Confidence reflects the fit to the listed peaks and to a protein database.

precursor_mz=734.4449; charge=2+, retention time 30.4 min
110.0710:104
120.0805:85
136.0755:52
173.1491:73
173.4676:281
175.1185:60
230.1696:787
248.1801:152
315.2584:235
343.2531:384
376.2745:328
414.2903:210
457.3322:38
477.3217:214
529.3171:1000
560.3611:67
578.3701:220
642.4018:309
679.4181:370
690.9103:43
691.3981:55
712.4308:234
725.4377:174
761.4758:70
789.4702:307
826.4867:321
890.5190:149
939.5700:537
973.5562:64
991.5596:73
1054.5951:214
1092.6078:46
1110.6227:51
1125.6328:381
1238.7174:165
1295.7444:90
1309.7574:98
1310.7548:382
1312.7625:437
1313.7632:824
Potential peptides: {"[+229.1629]-LADLFTTTK[+229.1629]": 0.99}
Elemental formula: C62[13C]8H116N12[15N]2O19
Calculated mass: 1466.8750 Da
Error: +0.2 ppm
Source protein: Uncharacterized protein (CTHT_0048610, G0SB22)
Protein positions: 13-21
Species: Chaetomium thermophilum
Measured neutral mass: 1466.875 Da
Residues the ladder does not order: none
Peak identities:
120.08 immonium F
230.17 cleaved tag
315.26 a1
343.25 b1
376.27 y1
414.29 b2
477.32 y2
529.32 b3
560.36 y3-18
578.37 y3
642.40 b4
679.42 y4
725.44 parent-18^2
761.48 a5
789.47 b5
826.49 y5
890.52 b6
939.57 y6
973.56 b7-18
991.56 b7
1054.60 y7
1092.61 b8
1125.63 y8

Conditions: The sample was taken from Thermochaetoides thermophila. Cleaved with trypsin. Fragment spectra were generated by HCD and measured on Q Exactive Plus.